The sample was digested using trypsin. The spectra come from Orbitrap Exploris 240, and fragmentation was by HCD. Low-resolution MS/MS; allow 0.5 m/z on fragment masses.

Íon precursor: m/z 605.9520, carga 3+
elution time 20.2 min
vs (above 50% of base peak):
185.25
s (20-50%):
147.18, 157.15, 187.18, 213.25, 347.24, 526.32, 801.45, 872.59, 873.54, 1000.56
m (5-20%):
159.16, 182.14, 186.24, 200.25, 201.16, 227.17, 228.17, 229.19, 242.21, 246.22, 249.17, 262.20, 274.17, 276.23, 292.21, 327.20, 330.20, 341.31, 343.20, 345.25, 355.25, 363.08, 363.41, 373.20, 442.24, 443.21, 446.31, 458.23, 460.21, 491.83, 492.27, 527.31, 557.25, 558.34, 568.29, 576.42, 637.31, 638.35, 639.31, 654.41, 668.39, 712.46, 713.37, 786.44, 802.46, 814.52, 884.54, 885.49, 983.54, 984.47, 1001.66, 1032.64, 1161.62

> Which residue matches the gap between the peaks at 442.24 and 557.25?
They sit 115.01 apart, and that matches aspartate (D) (residue mass 115.03).

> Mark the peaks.
147.18 y1, 157.15 a2, 159.16 y3²⁺, 185.25 b2, 228.17 y2-H2O, 242.21 b3, 246.22 y2, 442.24 b5, 446.31 y4, 557.25 b6, 712.46 y6, 884.54 y8

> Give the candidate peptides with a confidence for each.
PSGEADVEFATHEEAVK (0.99)

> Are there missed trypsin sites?
None.

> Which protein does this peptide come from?
Heterogeneous nuclear ribonucleoprotein H (727106, A0A7M7H0R9), residues 322 to 338.

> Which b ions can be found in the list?
b2, b3, b5 and b6.